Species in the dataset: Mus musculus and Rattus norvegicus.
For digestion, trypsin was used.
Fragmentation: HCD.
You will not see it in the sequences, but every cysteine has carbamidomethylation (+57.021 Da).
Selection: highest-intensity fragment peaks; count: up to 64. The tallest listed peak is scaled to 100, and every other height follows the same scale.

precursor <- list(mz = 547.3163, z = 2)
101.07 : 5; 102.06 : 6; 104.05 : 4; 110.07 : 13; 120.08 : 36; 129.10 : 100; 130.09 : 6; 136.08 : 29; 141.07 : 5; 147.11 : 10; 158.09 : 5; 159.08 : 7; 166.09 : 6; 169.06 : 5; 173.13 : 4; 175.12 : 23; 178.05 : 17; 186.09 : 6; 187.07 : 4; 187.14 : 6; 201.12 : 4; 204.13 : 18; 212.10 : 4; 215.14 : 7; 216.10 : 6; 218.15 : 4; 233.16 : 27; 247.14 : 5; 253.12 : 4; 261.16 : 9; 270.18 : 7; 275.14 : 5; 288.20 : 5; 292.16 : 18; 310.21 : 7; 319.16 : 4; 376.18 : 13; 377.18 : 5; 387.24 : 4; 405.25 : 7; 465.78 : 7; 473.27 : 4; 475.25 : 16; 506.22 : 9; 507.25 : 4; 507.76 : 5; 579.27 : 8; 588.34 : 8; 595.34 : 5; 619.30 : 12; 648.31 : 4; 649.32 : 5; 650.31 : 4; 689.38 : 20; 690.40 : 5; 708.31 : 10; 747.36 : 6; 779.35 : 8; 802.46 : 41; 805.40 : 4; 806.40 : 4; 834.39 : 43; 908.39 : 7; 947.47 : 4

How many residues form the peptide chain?
A total of 10 residues.

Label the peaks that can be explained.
[(129.10, "y1-H2O"), (130.09, "y1-NH3"), (136.08, "Y immonium"), (147.11, "y1"), (204.13, "y2"), (270.18, "int(IVG)"), (275.14, "b2-NH3"), (292.16, "b2"), (319.16, "y3"), (376.18, "y4"), (377.18, "y4 13C"), (387.24, "b3-H2O"), (405.25, "b3"), (465.78, "y9 2+"), (475.25, "y5"), (588.34, "y6"), (689.38, "y7"), (690.40, "y7 13C"), (802.46, "y8")]

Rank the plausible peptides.
YKLTIVGDGK
Confidence: very high, 99%
Alternative assignments: none close